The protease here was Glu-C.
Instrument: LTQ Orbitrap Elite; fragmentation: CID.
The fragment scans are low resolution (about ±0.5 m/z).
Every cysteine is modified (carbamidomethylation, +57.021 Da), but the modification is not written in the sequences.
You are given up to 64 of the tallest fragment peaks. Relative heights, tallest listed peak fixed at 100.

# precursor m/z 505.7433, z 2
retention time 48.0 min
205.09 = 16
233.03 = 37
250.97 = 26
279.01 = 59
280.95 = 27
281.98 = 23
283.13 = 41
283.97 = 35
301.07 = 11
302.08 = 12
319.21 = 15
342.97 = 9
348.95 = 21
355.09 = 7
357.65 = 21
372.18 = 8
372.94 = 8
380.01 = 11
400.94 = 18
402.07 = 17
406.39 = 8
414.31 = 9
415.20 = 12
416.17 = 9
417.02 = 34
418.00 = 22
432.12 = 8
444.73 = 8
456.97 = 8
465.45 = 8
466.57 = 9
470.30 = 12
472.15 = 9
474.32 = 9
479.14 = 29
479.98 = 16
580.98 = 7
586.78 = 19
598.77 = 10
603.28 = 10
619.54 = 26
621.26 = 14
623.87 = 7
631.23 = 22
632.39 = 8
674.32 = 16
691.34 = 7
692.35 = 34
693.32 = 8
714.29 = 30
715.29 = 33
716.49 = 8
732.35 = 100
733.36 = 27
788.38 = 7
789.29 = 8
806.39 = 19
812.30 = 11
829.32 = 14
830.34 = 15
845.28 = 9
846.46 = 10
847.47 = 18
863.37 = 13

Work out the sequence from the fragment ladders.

The 2+ precursor ion, m/z 505.7433, has neutral mass 1009.472 Da.

Reading the y ions from the C-terminus, with water plus a proton (19.018) as the start:
y ion 205.09: +186.07 = tentatively W, or A + D, or E + G, or S + V, order unknown
y ion 319.21: +114.12 = N
y ion 631.23: +312.02 = a mass that would fit R + R
y ion 732.35: +101.12 = T
y ion 847.47: +115.12 = D
End of the y ladder to MH+: 163.01 = Y

Take a proton (1.007) as the start and read the b series from the N-terminus:
b2 279.01: +278.00 = tentatively D + Y, or F + M, or M + M(+15.99), order unknown
b3 380.01: +101.00 = T
b5 621.26: +241.25 = tentatively K/Q + L/I, order unknown
b6 692.35: +71.09 = A
b7 806.39: +114.04 = N
b8 863.37: +56.98 = G
Interval from the last b ion to the full peptide (MH+ less H2O): 129.10 = E

From these steps alone: YDT[241.25]ANGE.

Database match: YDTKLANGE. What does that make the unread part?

- KL: calculated 241.179, observed 241.25
The peptide's calculated mass is 1009.472 Da.

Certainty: 99%
Peak identities: 205.09 = y2, 279.01 = b2, 301.07 = y3-18, 302.08 = y3-17, 319.21 = y3, 372.18 = y4-18, 380.01 = b3, 432.12 = b8^2, 603.28 = b5-18, 621.26 = b5, 631.23 = y6, 632.39 = y6 iso1, 674.32 = b6-18, 692.35 = b6, 693.32 = b6 iso1, 715.29 = y7-17, 716.49 = y7-17 iso1, 732.35 = y7, 733.36 = y7 iso1, 788.38 = b7-18, 806.39 = b7, 830.34 = y8-17, 847.47 = y8, 863.37 = b8